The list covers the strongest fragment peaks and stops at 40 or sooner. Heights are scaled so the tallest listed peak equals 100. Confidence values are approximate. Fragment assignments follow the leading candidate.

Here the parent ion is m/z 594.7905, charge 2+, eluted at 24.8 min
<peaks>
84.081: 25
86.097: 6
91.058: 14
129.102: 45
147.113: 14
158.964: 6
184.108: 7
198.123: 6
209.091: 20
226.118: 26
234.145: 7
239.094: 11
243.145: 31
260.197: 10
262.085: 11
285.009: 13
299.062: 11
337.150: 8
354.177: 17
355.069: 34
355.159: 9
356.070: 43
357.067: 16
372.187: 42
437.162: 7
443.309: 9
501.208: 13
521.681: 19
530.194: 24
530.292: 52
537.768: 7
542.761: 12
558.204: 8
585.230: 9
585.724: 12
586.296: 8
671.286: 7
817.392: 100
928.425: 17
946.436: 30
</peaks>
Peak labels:
| m/z | ion |
|---|---|
| 147.113 | y1 |
| 260.197 | y2 |
| 817.392 | y7 |
| 946.436 | y8 |
| 537.768 | y9^2 |
| 243.145 | b2 |
| 372.187 | b3 |
| 129.102 | y1-H2O |
| 928.425 | y8-H2O |
| 226.118 | b2-NH3 |
| 354.177 | b3-H2O |
| 355.159 | b3-NH3 |
| 558.204 | int PSDEE |
| 671.286 | int PSDEEL |
| 84.081 | K-NH3 immonium |
| 86.097 | L/I immonium |
Peptide: NKEPSDEELK 99%
Molecular formula: C49H81N13O21 | Calculated monoisotopic mass: 1187.5670 Da | Mass error: -0.5 ppm | Bonds covered: 5 of 9 | Neutral mass: 1187.566 Da | Order taken from the database: P4-E8

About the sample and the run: The sample comes from Arabidopsis thaliana. Sample details: material: seedling nuclei; time: 10 days old; genotype: DEK3 T313D-GFP (phospho-mimic); treatment: GFP immunoprecipitation; extract: anti-GFP pull-down of cross-linked nuclear extract. Digestion of the proteins employed trypsin. Recorded with HCD fragmentation (instrument: Q Exactive).